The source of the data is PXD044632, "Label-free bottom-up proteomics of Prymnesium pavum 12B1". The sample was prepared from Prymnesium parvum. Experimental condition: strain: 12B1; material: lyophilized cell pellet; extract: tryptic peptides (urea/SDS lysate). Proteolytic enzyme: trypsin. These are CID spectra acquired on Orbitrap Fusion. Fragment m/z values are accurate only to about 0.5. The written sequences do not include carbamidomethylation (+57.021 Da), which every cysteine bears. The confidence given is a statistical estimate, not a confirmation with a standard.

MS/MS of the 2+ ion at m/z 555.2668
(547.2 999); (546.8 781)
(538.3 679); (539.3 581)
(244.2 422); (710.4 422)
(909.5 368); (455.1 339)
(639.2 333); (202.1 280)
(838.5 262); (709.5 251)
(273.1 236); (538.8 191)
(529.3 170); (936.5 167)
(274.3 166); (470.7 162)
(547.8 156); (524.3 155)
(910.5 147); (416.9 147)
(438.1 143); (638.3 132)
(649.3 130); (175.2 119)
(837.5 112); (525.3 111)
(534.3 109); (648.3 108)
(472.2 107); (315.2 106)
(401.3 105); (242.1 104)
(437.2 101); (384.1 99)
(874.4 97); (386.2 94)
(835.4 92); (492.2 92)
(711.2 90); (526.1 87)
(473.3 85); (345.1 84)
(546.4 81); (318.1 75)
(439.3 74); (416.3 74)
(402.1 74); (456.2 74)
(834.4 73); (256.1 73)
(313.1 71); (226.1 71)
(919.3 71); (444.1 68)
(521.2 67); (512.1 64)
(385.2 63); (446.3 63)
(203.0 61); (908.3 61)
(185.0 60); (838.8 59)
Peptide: SNAQANSYVR
Certainty: 99%
Modifications: none
Formula: C45H72N16O17
Mass error: -6.4 ppm
Bond coverage: 7 of 9
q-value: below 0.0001
From protein: CSC1/OSCA1-like cytosolic domain-containing protein (AB1Y20_003028, A0AB34JCF5)
Protein positions: 52-61
Organism: Prymnesium parvum
Measured neutral mass: 1108.519 Da
Stretches of unproven order: S1-N2, Y8-V9
Labelled peaks:
y1 175.2
y3 437.2
y4 524.3
y5 638.3
y6 709.5
y7 837.5
b2 202.1
b3 273.1
b4 401.3
b5 472.2
b2-NH3 185.0
b3-NH3 256.1
b4-NH3 384.1
a5 444.1
y8^2 or b5-NH3 455.1
precursor-H2O^2 546.8
precursor-NH3^2 547.2